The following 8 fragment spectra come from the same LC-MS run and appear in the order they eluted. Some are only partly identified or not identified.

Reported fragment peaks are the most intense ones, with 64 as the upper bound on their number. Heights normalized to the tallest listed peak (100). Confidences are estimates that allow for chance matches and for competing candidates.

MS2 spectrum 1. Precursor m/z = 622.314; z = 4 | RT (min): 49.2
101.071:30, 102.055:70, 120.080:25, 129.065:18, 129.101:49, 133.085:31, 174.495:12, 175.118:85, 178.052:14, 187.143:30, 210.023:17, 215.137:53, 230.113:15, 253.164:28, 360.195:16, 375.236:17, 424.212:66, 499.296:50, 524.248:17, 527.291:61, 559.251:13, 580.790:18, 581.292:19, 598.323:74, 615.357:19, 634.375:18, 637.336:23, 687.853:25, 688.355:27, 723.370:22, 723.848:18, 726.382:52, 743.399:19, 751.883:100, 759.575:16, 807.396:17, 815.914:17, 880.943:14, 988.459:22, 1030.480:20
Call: LRQEAQEQGATLIAEMRAEGQR picked at isotope +1
Est. probability: 0.80
Not ruled out: LRQEAQEQ[Deamidated]GATLIAEMRAEGQR (confidence 0.05)
The extra dalton could be deamidation or an isotope peak.
Identified fragments (best match): 101.071 Q immonium, 102.055 E immonium, 129.065 internal GA, 175.118 y1, 187.143 internal TL-CO, 215.137 internal TL, 230.113 internal GAT, 253.164 b2-NH3, 360.195 y3, 424.212 y7^2, 499.296 a4, 524.248 y9^2, 527.291 b4, 580.790 y10^2, 581.292 b5-NH3, 598.323 b5, 637.336 y11^2, 687.853 y12^2, 688.355 y12^2 13C, 723.370 y13^2, 726.382 b6, 751.883 y14^2, 807.396 y15-NH3^2, 815.914 y15^2, 1030.480 y9-NH3

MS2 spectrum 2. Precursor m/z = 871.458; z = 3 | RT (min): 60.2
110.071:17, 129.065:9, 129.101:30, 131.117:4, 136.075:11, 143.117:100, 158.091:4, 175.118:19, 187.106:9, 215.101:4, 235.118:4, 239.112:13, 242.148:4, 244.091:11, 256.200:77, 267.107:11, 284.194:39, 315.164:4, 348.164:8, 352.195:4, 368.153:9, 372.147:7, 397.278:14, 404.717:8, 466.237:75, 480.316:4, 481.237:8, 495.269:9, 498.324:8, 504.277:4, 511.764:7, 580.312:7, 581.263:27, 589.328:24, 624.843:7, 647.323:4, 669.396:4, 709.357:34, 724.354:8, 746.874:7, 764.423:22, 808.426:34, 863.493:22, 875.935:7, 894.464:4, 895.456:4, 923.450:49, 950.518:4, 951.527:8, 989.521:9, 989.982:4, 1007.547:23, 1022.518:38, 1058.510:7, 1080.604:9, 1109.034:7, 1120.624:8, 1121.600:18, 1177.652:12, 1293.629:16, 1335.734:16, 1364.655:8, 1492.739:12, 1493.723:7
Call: [Carbamidomethyl]-IILTHEVSGLGAAGDVVDVKDGYAR
Est. probability: 0.75
Not ruled out: another sequence or form (confidence 0.25)
Identified fragments: 110.071 H immonium, 129.065 internal GA, 136.075 Y immonium, 143.117 a1, 158.091 y1-NH3, 175.118 y1, 187.106 internal VS, 215.101 internal DV, 239.112 internal TH, 242.148 internal LGA, 244.091 internal AGD, 256.200 a2, 267.107 internal HE, 284.194 b2, 315.164 internal SGLG, 352.195 internal LTH, 368.153 internal THE, 397.278 b3, 404.717 y7^2, 466.237 y4, 480.316 b4-H2O, 481.237 internal LTHE, 495.269 b9-H2O^2, 498.324 b4, 504.277 b9^2, 511.764 y9^2, 581.263 y5, 589.328 b11^2, 624.843 b12^2, 647.323 y12^2, 709.357 y6, 746.874 y15^2, 764.423 b6, 808.426 y7, 863.493 b7, 923.450 y8, 950.518 b8, 989.521 b9-H2O, 1007.547 b9, 1022.518 y9, 1120.624 b10, 1121.600 y10, 1177.652 b11, 1293.629 y12, 1364.655 y13, 1492.739 y15

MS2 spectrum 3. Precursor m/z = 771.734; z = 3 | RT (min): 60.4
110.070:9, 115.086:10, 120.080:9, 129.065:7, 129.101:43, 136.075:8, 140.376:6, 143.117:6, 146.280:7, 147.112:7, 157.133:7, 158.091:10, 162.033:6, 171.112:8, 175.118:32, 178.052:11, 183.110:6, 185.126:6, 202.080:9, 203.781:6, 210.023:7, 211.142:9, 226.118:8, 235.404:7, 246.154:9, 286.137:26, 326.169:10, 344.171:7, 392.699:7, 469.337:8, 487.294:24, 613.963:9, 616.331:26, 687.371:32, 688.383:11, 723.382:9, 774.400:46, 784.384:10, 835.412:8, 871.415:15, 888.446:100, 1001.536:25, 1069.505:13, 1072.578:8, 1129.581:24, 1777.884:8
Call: LGDPLDKNTDIGAINSAEQLAR picked at isotope +2
Est. probability: 0.99
Identified fragments: 129.065 internal GA, 143.117 a2, 157.133 internal AI-CO, 158.091 y1-NH3, 171.112 b2, 175.118 y1, 185.126 internal AI, 202.080 internal NS, 211.142 internal PL, 246.154 y2, 286.137 b3, 326.169 internal DPL, 487.294 y4, 616.331 y5, 687.371 y6, 774.400 y7, 835.412 b8-H2O, 871.415 y8-NH3, 888.446 y8, 1001.536 y9, 1069.505 b10, 1072.578 y10, 1129.581 y11

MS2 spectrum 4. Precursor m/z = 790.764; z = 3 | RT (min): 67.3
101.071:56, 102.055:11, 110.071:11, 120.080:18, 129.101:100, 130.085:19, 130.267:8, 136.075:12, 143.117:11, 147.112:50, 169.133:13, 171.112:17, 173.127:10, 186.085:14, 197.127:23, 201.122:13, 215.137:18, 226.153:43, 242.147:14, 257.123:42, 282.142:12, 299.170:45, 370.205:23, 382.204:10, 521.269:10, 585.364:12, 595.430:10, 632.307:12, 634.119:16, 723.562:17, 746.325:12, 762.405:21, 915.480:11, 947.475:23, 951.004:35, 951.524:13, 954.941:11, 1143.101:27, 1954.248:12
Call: IGQAVATGASPKEVLGQIQATAMK picked at isotope +1
Est. probability: 0.90
Identified fragments: 101.071 Q immonium, 102.055 E immonium, 129.101 y1-H2O, 130.085 y1-NH3, 143.117 a2, 147.112 y1, 171.112 b2, 242.147 internal AVA, 257.123 internal GQA, 282.142 b3-NH3, 299.170 b3, 370.205 b4, 521.269 y5, 632.307 y6-NH3, 762.405 y7, 915.480 y18^2, 947.475 y9, 951.004 y19^2, 951.524 b20-H2O^2

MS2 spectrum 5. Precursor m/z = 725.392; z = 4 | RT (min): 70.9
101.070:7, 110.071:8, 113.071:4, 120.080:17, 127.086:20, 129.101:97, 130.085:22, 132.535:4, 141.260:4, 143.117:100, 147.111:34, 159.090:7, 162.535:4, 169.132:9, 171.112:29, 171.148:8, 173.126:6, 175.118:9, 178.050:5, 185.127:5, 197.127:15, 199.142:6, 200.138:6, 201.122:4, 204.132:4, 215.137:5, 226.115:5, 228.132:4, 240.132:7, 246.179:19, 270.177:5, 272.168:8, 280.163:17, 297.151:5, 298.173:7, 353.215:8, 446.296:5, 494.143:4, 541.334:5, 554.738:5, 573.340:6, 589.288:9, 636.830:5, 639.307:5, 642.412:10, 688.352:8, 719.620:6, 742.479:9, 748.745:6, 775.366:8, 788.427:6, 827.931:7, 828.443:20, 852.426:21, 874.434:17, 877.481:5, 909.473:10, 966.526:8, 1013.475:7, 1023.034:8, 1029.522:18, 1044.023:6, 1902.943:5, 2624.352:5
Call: GILGEKLGM[Oxidation]TQVWDENNRVVPVTVVK picked at isotope +1
Est. probability: 0.90
Identified fragments: 101.070 Q immonium, 129.101 y1-H2O, 130.085 y1-NH3, 143.117 a2, 147.111 y1, 159.090 W immonium, 171.112 b2, 173.126 y3^2, 215.137 y4-NH3^2, 246.179 y2, 280.163 internal PVT-H2O, 298.173 internal PVT, 446.296 y4, 642.412 y6, 827.931 y14^2, 877.481 y15^2, 1029.522 b18^2

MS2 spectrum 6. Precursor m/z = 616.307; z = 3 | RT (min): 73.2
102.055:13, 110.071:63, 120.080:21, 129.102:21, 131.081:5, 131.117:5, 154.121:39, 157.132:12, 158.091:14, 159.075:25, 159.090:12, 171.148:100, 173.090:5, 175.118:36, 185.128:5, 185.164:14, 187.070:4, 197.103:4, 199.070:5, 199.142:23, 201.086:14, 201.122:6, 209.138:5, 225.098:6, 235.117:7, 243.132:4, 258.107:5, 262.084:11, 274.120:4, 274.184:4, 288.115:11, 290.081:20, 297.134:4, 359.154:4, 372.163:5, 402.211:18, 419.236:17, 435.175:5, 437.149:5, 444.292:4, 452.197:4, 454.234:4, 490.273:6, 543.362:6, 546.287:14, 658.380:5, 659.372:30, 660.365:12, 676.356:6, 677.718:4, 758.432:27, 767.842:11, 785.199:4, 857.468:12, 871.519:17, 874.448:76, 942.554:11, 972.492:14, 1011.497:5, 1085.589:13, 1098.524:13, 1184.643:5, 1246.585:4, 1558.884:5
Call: VVIC[Carbamidomethyl]EFSHPTWAPFR picked at isotope +1
Est. probability: 0.99
Identified fragments: 102.055 E immonium, 110.071 H immonium, 120.080 F immonium, 158.091 y1-NH3, 159.090 W immonium, 171.148 a2, 175.118 y1, 197.103 internal SH-CO, 199.142 b2, 225.098 internal SH, 235.117 internal HP, 274.120 internal IC[Carbamidomethyl], 372.163 internal FSH, 402.211 y3-NH3, 419.236 y3, 490.273 y4, 676.356 y5, 767.842 y12^2, 874.448 y7

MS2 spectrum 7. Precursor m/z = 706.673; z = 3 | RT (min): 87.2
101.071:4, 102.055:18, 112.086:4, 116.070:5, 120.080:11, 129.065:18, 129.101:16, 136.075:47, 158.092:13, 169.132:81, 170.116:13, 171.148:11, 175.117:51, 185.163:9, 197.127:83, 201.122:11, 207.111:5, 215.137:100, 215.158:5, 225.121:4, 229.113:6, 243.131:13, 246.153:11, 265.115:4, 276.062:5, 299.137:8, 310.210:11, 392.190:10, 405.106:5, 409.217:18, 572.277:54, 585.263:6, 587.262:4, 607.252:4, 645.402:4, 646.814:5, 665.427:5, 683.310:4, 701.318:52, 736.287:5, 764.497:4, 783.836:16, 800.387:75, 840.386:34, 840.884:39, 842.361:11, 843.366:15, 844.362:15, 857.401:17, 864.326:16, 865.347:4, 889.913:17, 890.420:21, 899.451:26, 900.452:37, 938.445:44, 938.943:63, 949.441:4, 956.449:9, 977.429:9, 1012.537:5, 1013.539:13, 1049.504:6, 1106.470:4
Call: EIPVIC[Carbamidomethyl]DEQLVVEYYAR and a sodium ion in place of a proton (+21.982 Da), position not fixed by the fragments
Est. probability: 0.90
Identified fragments: 101.071 Q immonium, 102.055 a1, 112.086 R-NH3 immonium, 136.075 Y immonium, 158.092 y1-NH3, 169.132 internal PV-CO, 175.117 y1, 197.127 internal PV, 215.137 a2, 225.121 b2-H2O, 243.131 b2, 246.153 y2, 310.210 internal IPV, 392.190 y3-NH3, 409.217 y3, 572.277 y4, 683.310 y5-H2O, 701.318 y5, 736.287 internal PVIC[Carbamidomethyl]D[Cation:Na]E, 783.836 y12^2, 800.387 y6, 840.386 y13^2, 840.884 y13^2 13C, 889.913 y14^2, 890.420 y14^2 13C, 899.451 y7, 938.445 y15^2, 938.943 y15^2 13C, 1012.537 y8, 1106.470 b9

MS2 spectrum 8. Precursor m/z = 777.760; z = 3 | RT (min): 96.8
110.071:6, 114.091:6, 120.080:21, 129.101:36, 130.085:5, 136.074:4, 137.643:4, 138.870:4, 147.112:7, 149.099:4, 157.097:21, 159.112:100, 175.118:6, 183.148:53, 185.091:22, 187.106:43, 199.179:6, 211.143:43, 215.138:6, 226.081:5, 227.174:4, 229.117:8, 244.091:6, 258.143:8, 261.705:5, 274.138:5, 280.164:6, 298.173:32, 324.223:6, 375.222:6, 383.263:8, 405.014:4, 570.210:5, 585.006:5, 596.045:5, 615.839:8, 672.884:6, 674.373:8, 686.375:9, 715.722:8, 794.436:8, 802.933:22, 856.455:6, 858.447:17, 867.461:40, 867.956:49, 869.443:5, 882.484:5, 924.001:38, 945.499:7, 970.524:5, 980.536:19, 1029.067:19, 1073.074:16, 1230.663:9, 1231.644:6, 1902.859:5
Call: SVSPLIENFLSVVRDGGGKVEK picked at isotope +1
Est. probability: 0.99
Identified fragments: 120.080 F immonium, 129.101 y1-H2O, 130.085 y1-NH3, 147.112 y1, 157.097 internal SP-CO, 159.112 a2, 183.148 internal PL-CO, 185.091 internal SP, 187.106 b2, 199.179 internal LI-CO, 211.143 internal PL, 226.081 internal EN-H2O, 227.174 internal LI, 229.117 internal VE, 244.091 internal EN, 258.143 y2-H2O, 274.138 b3, 280.164 internal SPL-H2O, 298.173 internal SPL, 324.223 internal PLI, 375.222 y3, 615.839 y12^2, 674.373 y7, 686.375 y19^3, 794.436 y15-NH3^2, 802.933 y15^2, 858.447 y16-H2O^2, 867.461 y16^2, 867.956 y16^2 13C, 924.001 y17^2, 945.499 y9, 980.536 y18^2, 1029.067 y19^2, 1230.663 y12

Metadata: The sample analysed here came from Streptomyces coelicolor A3(2). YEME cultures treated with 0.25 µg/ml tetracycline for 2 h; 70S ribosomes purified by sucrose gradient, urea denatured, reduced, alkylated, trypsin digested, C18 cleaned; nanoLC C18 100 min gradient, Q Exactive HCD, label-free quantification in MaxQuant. Sample conditions: strain: A3(2); material: 70S ribosome fraction; genotype: wild type; treatment: untreated. The sample was digested using trypsin. Instrument and fragmentation method: Q Exactive, HCD.